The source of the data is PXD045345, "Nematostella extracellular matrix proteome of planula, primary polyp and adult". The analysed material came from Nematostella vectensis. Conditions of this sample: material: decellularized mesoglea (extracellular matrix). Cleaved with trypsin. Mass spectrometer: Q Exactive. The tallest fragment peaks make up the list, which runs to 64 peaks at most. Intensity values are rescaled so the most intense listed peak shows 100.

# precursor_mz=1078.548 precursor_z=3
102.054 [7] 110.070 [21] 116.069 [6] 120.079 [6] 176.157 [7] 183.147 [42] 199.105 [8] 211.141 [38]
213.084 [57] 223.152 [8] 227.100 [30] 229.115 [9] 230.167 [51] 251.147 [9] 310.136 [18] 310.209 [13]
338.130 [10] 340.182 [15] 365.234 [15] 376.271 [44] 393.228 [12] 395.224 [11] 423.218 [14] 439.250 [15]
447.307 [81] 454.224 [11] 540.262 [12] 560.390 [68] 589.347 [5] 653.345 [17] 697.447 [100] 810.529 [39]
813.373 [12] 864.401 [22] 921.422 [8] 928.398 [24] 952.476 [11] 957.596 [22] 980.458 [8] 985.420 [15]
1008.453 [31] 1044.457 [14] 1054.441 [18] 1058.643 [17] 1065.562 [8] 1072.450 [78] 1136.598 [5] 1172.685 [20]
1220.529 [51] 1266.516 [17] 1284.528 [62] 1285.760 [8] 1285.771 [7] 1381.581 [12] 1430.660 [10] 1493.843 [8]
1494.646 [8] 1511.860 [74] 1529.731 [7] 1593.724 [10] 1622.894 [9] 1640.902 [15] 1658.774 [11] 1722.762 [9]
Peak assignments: 376.271 [y1 +K(tmt)], 447.307 [y2 +A], 560.390 [y3 +L], 697.447 [y4 +H], 810.529 [y5 +L], 957.596 [y6 +F], 1058.643 [y7 +T], 1172.685 [y8 +N], 1285.771 [y9 +L], 1511.860 [y11 +PE], 1640.902 [y12 +E], 393.228 [b1 +(tmt)-Y], 540.262 [b2 +M(ox)], 653.345 [b3 +L], 813.373 [b4 +C(cam)], 928.398 [b5 +D], 985.420 [b6 +G], 1072.450 [b7 +S], 1284.528 [b9 +PD], 1381.581 [b10 +P], 1593.724 [b12 +LV], 1722.762 [b13 +E], 1493.843 [y11-H2O], 1622.894 [y12-H2O], 589.347 [b3-CH4SO], 864.401 [b5-CH4SO], 921.422 [b6-CH4SO], 1008.453 [b7-CH4SO], 1054.441 [b7-H2O], 1220.529 [b9-CH4SO], 1266.516 [b9-H2O], 1430.660 [b11-CH4SO], 1529.731 [b12-CH4SO], 1658.774 [b13-CH4SO], 365.234 [a1], 1044.457 [a7], 183.147 [PL-CO internal], 199.105 [EP-CO internal], 211.141 [PL internal], 213.084 [PD internal], 223.152 [LH-CO internal], 227.100 [EP internal], 229.115 [VE internal], 251.147 [LH internal], 310.136 [PDP internal], 310.209 [PLV internal], 340.182 [PEL internal], 423.218 [PDPL internal], 439.250 [PLVE internal], 454.224 [PELN internal], 102.054 [imm(E)], 110.070 [imm(H)], 120.079 [imm(F)], 230.167 [tag ion]
Sequence: (tmt)-YM(ox)LC(cam)DGSPDPLVEPELNTFLHLAK(tmt), 99%
Monoisotopic mass: 3232.6554 Da
Bonds covered: 20 of 23